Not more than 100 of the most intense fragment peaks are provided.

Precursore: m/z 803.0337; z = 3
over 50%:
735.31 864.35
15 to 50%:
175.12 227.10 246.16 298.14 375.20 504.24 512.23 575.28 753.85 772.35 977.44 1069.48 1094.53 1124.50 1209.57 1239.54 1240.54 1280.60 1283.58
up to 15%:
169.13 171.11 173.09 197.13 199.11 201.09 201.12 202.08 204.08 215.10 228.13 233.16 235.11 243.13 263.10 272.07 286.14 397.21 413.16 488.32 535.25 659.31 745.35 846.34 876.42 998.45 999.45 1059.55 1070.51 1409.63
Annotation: 171.11 is internal-AV | 173.09 is internal-EA-CO | 175.12 is y1 | 199.11 is internal-EP-CO | 201.09 is internal-EA | 215.10 is internal-VD | 227.10 is internal-EP | 235.11 is internal-DF-CO | 243.13 is internal-LE | 246.16 is y2 | 263.10 is internal-DF | 286.14 is internal-AVD | 298.14 is internal-PEA | 375.20 is y3 | 397.21 is internal-PEAV | 504.24 is y4 | 512.23 is internal-PEAVD | 535.25 is b9 2+ | 575.28 is y5 | 659.31 is internal-PEAVDF | 735.31 is y6 | 772.35 is b6 | 846.34 is y7-H2O | 864.35 is y7 | 977.44 is y8 | 998.45 is b8 | 1069.48 is b9 | 1124.50 is y9 | 1239.54 is y10 | 1240.54 is y10 iso1 | 1283.58 is b11 | 1409.63 is y12
Ranking:
  KYYSTEPEAVDFLEC(+57.02)AEEAR	99%
Molecular formula: C105H155N25O38S; Mass error: +4.4 ppm; Matched intensity: 79%; Protein's organism: Mus musculus; Neutral mass: 2406.079 Da

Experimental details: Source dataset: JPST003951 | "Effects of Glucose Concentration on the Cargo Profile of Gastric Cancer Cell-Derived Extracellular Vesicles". Origin (species): Mus musculus. The sample: strain: GAN-KP gastric cancer cells; material: extracellular vesicles from conditioned medium. Proteins were digested with trypsin. Spectra were acquired on Q Exactive.